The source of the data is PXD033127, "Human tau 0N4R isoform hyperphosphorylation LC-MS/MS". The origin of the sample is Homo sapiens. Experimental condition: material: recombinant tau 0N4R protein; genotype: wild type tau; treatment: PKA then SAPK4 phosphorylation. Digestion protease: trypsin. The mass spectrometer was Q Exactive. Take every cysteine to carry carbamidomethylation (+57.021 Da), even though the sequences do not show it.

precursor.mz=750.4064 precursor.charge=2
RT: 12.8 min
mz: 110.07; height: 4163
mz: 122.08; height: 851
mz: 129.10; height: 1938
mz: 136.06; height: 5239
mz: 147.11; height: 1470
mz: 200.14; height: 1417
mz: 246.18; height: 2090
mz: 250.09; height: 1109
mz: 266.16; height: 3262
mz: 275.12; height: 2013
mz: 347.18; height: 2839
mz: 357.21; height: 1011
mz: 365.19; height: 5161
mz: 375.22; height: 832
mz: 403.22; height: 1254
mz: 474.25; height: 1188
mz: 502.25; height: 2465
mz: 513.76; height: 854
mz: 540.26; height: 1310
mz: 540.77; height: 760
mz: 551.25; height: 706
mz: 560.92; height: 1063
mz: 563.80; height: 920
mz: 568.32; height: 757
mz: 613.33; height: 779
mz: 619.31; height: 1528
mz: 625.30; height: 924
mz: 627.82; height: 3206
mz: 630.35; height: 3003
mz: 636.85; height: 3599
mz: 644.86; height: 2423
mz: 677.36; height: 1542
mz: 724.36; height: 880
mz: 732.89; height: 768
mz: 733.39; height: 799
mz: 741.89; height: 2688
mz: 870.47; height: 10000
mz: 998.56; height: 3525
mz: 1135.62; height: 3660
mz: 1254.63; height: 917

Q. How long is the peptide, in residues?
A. 14 residues in total.

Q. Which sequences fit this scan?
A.
* NIHHKPGGGQVEVK, confident

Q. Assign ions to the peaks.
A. 147.11 (y1), 246.18 (y2), 375.22 (y3), 870.47 (y9), 998.56 (y10), 1135.62 (y11), 568.32 (y11^2+), 636.85 (y12^2+), 365.19 (b3), 502.25 (b4), 630.35 (b5), 513.76 (b10^2+), 1254.63 (b12), 627.82 (b12^2+), 677.36 (b13^2+), 129.10 (y1-18), 357.21 (y3-18), 347.18 (b3-18), 619.31 (b12-17^2+), 200.14 (a2), 741.89 (p-17^2+), 266.16 (internal-HK), 275.12 (internal-HH), 403.22 (internal-HHK), 110.07 (imm H)